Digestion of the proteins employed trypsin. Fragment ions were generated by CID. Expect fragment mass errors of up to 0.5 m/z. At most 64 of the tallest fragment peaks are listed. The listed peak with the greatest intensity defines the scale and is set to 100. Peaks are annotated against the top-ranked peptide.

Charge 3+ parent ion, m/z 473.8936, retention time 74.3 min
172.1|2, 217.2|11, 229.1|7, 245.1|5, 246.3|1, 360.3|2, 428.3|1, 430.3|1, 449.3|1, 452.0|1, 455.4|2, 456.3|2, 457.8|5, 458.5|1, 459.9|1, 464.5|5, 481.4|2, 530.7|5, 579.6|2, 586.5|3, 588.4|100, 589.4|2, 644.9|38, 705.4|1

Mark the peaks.
y9^2 588.4, y10^2 644.9, a2 217.2, b2 245.1, y8^2 530.7, y4 586.5

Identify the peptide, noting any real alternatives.
  MIDVNNFHYMK[+8.0142], probability 0.99

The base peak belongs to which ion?
At m/z 588.4 the ion is y9^2, which denotes the last 9 residues (DVNNFHYMK), charge 2+.

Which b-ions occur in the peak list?
b2.

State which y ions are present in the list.
y4, y8, y9 and y10.